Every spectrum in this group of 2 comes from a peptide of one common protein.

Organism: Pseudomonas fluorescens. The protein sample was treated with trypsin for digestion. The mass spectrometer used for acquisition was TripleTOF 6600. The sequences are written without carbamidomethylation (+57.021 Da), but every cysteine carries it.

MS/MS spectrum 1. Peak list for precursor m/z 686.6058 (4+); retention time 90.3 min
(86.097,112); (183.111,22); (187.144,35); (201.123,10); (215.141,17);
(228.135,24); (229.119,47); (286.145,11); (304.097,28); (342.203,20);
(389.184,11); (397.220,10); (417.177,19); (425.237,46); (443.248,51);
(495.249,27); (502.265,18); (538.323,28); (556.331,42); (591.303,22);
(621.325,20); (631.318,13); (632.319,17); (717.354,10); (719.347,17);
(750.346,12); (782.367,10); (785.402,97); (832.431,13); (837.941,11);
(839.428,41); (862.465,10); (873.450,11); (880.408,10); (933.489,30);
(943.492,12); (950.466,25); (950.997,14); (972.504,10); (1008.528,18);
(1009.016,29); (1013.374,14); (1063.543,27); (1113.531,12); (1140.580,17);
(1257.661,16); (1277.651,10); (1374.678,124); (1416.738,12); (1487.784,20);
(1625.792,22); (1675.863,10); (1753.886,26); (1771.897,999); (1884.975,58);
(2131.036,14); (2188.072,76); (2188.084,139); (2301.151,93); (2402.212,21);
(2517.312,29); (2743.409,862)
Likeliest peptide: LDLTLGDMIPEEERVVTISHGGYAK 99%
Assignments: y16 = 1771.897, parent = 2743.409, imm. L/I = 86.097, y21 = 2301.151, y20 = 2188.072, y17 = 1884.975, b4 = 443.248, b2 = 229.119, b4-H2O = 425.237, b5 = 556.331, internal LT-CO = 187.144, y9 = 933.489, internal GDM = 304.097, b5-H2O = 538.323, y5 = 495.249, y16-H2O = 1753.886, y16+++ = 591.303, y22 = 2402.212, b3 = 342.203, internal LGDM = 417.177, y18++ = 1008.528, y7 = 719.347, y6 = 632.319, internal LT = 215.141, y19 = 2131.036, y8 = 832.431, y13 = 1416.738, y15++ = 837.941, a2 = 201.123, b9 = 972.504

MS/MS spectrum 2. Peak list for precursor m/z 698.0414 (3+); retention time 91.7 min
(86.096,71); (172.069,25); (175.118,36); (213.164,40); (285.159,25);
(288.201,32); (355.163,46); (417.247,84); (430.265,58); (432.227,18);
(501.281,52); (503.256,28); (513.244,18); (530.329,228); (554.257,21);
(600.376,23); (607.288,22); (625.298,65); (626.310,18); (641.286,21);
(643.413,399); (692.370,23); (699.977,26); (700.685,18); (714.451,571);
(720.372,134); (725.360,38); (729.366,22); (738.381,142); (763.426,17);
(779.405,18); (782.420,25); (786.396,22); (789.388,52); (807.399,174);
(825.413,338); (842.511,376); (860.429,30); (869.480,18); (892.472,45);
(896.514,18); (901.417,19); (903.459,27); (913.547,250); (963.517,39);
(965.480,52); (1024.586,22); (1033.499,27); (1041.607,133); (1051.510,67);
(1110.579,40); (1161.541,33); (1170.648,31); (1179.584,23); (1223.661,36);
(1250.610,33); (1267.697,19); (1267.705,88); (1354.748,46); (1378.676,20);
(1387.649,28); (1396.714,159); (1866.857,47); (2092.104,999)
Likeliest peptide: EGKYFLSPEQAQAILELR 99%
Assignments: parent = 2092.104, y6 = 714.451, y5 = 643.413, y7 = 842.511, b7 = 825.413, y8 = 913.547, y4 = 530.329, b7-H2O = 807.399, b6 = 738.381, b6-H2O = 720.372, y9 = 1041.607, y3 = 417.247, imm. L/I = 86.096, b9 = 1051.510, b5 = 625.298, y12 = 1354.748, internal PEQ = 355.163, b13++ = 725.360, y1 = 175.118, b10-H2O = 1161.541, b11 = 1250.610, y2 = 288.201, y10 = 1170.648, b9-H2O = 1033.499, parent-NH3+++ = 692.370, b10 = 1179.584, b5-H2O = 607.288, y9-NH3 = 1024.586, internal PEQAQ = 554.257, b12 = 1378.676, y11 = 1267.697, y8-NH3 = 896.514

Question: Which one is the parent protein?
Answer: DNA gyrase subunit A (gyrA, A0A423L5S0).

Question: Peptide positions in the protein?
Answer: EGKYFLSPEQAQAILELR (446-463), LDLTLGDMIPEEERVVTISHGGYAK (527-551).

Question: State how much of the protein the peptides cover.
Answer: 43 out of 929 residues (5%).